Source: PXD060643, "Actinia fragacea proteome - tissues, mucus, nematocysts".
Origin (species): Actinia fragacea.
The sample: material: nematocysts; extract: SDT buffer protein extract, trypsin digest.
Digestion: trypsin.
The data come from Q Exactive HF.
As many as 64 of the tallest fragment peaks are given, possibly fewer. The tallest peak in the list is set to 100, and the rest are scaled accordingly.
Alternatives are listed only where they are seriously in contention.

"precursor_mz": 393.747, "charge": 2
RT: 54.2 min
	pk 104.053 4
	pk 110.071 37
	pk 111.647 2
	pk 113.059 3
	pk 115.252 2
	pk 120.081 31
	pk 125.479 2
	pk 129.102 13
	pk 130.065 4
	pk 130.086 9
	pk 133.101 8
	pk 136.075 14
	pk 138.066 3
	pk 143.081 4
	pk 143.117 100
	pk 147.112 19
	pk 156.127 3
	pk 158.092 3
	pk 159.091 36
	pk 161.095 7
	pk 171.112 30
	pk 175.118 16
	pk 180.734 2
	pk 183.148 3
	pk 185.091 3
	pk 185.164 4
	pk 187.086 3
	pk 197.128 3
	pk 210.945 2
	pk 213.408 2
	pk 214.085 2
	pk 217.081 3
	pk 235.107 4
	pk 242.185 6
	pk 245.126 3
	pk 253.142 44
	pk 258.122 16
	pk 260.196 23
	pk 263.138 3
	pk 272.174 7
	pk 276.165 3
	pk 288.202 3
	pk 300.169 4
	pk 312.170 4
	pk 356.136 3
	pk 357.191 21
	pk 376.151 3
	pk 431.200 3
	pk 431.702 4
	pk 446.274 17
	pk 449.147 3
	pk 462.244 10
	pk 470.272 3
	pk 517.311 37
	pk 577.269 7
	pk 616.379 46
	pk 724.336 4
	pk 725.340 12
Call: GLVAWLK
Confidence: 98%
Molecular formula: C39H63N9O8 | Backbone bonds with an ion: 5 of 6 | Stretches of unproven order: G1-L2
Matched peaks:
147.112	y1
260.196	y2
446.274	y3
517.311	y4
616.379	y5
171.112	b2
129.102	y1-H2O
130.086	y1-NH3
143.117	a2
242.185	a3
258.122	AW internal
272.174	WL-CO internal
300.169	WL internal
357.191	VAW internal
470.272	LVAW internal
159.091	immonium W